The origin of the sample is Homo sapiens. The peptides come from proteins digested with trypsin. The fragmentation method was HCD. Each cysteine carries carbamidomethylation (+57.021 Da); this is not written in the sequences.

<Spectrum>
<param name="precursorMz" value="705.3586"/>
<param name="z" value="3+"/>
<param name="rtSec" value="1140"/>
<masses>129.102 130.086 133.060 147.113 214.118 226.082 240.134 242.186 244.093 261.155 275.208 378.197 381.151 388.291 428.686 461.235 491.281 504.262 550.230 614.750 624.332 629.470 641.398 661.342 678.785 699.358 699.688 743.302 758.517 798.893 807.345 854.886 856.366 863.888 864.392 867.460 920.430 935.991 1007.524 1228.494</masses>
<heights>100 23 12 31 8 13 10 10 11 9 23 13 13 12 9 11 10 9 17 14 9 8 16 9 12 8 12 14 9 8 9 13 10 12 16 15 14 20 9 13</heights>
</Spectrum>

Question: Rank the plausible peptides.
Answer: DQHFRGDNEEQEKLLKK, confident, 99%

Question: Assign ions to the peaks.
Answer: y1-H2O = 129.102; y1 = 147.113; y1-NH3 = 130.086; y2 = 275.208; y15^2 = 935.991; b9^2 = 550.230; b14^2 M+1 = 864.392; y14^2 = 867.460; b10^2 = 614.750; b15^2 = 920.430; b12^2 = 743.302; b2-H2O = 226.082; b3 = 381.151; b14-H2O^2 = 854.886; b10 = 1228.494; b11^2 = 678.785; parent-NH3^3 = 699.688; b14^2 = 863.888; y3 = 388.291; b2 = 244.093; b7 = 856.366; internal KL = 242.186; b7^2 = 428.686; b13^2 = 807.345; y15^3 = 624.332; y6 = 758.517; parent-H2O^3 = 699.358; y5 = 629.470